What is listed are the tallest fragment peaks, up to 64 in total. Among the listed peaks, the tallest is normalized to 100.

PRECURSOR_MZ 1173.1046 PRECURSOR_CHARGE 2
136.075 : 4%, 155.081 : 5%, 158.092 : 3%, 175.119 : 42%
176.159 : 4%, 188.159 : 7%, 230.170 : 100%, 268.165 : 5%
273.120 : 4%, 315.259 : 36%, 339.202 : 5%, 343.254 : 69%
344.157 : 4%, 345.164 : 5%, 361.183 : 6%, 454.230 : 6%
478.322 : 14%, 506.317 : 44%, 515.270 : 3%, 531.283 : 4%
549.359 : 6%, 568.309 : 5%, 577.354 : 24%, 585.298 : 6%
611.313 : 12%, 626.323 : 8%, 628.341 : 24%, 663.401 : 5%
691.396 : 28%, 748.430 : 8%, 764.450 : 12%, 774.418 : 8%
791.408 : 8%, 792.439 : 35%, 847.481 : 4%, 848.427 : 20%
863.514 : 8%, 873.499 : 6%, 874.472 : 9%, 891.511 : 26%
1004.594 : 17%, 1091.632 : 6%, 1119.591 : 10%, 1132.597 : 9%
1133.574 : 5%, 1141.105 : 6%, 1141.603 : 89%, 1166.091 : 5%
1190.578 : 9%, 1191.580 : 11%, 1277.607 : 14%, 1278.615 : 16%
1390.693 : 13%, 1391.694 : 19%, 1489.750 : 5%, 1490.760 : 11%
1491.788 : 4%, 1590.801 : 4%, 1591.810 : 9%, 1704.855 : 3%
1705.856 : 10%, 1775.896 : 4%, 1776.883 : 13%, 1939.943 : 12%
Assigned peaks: 136.08 is imm(Y); 155.08 is int. PG; 158.09 is y1-NH3; 175.12 is y1; 230.17 is intact tag; 268.17 is int. PGI; 273.12 is y2-NH3; 315.26 is a1; 339.20 is int. PGIA; 343.25 is b1; 344.16 is y3-NH3; 361.18 is y3; 454.23 is int. PGIAD; 478.32 is a2; 506.32 is b2; 531.28 is y5; 549.36 is a3; 577.35 is b3; 611.31 is y6-NH3; 628.34 is y6; 663.40 is a4; 691.40 is b4; 764.45 is a5; 791.41 is y7; 792.44 is b5; 863.51 is a6; 873.50 is b6-H2O; 891.51 is b6; 1004.59 is b7; 1091.63 is b8; 1141.11 is p-CH4SO++; 1190.58 is y12-CH4SO; 1191.58 is y12-CH4SO isotope; 1277.61 is y13-CH4SO; 1278.62 is y13-CH4SO isotope; 1390.69 is y14-CH4SO; 1391.69 is y14-CH4SO isotope; 1590.80 is y16-CH4SO; 1704.86 is y17-CH4SO; 1775.90 is y18-CH4SO
Proposed sequence: [+229.1629]-LYANTVLSGGTTM[+15.9949]YPGIADR [low, 50%]; alternatively [+229.1629]-LYANTVLSGGTTM[+15.9949]YPGLADR [low, 50%]

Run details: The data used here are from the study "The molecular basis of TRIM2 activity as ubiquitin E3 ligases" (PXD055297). The study covers Homo sapiens and Mus musculus. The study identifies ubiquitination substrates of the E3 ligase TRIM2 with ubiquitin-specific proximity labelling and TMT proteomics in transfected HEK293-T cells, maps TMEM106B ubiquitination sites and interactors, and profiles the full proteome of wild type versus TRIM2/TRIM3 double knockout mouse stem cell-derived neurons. Conditions of this sample: method: TMT isobaric labelling, high pH reversed-phase fractionation, nanoLC-MS/MS DDA; fraction: fraction 3. Digestion enzyme: trypsin. Fragmented by HCD.